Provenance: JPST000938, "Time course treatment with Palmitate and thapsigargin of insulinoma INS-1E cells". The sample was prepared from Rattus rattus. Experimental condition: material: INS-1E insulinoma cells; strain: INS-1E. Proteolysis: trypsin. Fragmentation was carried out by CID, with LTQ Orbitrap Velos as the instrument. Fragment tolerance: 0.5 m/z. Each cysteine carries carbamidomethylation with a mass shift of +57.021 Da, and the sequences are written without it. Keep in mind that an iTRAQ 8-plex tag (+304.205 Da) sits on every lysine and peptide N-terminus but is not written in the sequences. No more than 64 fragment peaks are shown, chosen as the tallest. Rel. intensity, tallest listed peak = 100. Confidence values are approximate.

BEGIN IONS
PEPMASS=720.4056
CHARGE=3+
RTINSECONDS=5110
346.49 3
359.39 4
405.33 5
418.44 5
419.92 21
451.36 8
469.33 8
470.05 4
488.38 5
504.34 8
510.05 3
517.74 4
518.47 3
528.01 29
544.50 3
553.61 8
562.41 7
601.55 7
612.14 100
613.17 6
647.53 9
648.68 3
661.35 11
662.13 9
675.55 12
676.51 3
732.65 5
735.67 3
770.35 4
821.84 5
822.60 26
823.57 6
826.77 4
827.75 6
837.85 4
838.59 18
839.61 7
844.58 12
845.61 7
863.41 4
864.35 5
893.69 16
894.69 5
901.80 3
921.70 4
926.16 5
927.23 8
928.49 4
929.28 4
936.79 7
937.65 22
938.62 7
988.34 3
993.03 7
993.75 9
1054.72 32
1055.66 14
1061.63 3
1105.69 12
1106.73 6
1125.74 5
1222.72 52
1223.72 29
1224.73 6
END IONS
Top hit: LSGIM[Dioxidation]VPAPIQDLEALR 90%
Molecular formula: C88[13C]7H163N24[15N]O29S; Bonds covered: 12 of 16; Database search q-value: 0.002; Neutral mass: 2158.195 Da; Residues whose order the peaks leave open: S2-G3, P9-I10, Q11-D12, L16-R17
Assigned peaks: y3 = 359.39 | b1 = 418.44 | b5++ = 419.92 | y4 = 488.38 | y9++ = 528.01 | b8++ = 553.61 | b3 = 562.41 | y5 = 601.55 | y11++ = 612.14 | a4 = 647.53 | y12++ = 661.35 | b4 = 675.55 | b4 iso1 = 676.51 | b5 = 838.59 | b5 iso1 = 839.61 | y7 = 844.58 | y7 iso1 = 845.61 | b15++ = 936.79 | b6 = 937.65 | b6 iso1 = 938.62 | y9 = 1054.72 | y9 iso1 = 1055.66 | b8 = 1105.69 | b8 iso1 = 1106.73 | y10 = 1125.74 | y11 = 1222.72 | y11 iso1 = 1223.72